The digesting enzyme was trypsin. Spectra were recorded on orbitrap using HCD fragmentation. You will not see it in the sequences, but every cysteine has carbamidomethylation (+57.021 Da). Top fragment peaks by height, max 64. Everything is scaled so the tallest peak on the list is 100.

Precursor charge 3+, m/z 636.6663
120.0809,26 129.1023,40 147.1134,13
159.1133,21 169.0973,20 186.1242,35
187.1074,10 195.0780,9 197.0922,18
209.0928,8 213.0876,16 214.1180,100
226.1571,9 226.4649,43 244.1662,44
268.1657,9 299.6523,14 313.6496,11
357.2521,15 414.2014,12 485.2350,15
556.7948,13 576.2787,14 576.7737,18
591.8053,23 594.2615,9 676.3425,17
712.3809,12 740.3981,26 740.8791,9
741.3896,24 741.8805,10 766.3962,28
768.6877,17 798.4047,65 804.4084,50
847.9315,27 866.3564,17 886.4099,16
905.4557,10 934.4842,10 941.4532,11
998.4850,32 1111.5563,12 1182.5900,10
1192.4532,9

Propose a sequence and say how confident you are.
VNVN(+0.98)GGAIAIGHPIGM(+15.99)SGAR 95%

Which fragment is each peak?
186.1242: a2; 197.0922: b2-NH3; 214.1180: b2; 268.1657: int PIG; 485.2350: b5; 591.8053: y12(2+); 594.2615: y6; 712.3809: y15(2+); 740.3981: y8-CH4SO; 740.8791: y16(2+); 766.3962: y17-CH4SO(2+); 798.4047: y17(2+); 804.4084: y8; 847.9315: y18(2+); 934.4842: y10-CH4SO; 941.4532: y9; 998.4850: y10; 1111.5563: y11; 1182.5900: y12

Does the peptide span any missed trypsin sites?
No.

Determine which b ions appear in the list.
b2 and b5.